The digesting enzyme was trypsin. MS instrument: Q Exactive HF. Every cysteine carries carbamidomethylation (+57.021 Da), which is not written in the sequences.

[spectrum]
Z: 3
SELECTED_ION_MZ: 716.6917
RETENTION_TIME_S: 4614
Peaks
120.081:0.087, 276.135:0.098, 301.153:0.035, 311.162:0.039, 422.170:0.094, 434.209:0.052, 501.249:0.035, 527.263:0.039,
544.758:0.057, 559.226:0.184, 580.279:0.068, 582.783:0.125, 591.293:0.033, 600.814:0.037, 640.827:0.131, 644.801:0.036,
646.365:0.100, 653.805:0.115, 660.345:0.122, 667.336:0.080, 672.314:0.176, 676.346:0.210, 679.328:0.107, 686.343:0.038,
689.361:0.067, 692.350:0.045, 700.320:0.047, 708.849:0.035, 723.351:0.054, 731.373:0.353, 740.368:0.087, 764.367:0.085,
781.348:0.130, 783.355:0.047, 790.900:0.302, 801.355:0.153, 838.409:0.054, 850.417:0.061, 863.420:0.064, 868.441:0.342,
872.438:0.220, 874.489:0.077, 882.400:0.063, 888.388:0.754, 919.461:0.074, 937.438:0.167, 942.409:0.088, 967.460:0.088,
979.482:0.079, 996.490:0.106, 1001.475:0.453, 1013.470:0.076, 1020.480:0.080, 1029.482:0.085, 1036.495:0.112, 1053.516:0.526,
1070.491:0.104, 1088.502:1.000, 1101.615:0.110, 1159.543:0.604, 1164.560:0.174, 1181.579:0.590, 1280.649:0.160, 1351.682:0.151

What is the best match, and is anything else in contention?
GLSFYTQAVQGQHATQQAGR
Estimated probability: 99%

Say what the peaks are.
120.081 -> immonium F, 301.153 -> int. TQA, 527.263 -> y10^2+, 582.783 -> y11-17^2+, 591.293 -> y11^2+, 640.827 -> y12^2+, 660.345 -> y6, 667.336 -> y13-18^2+, 676.346 -> y13^2+, 731.373 -> y7, 740.368 -> y14^2+, 790.900 -> y15^2+, 850.417 -> b8-18, 863.420 -> y16-18^2+, 868.441 -> y8, 872.438 -> y16^2+, 937.438 -> y17-17^2+, 979.482 -> y9-17, 996.490 -> y9, 1036.495 -> y10-17, 1053.516 -> y10, 1164.560 -> y11-17, 1181.579 -> y11, 1280.649 -> b12, 1351.682 -> y13

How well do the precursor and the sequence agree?
The calculated m/z comes out at 716.6909, for an error of +1.1 ppm.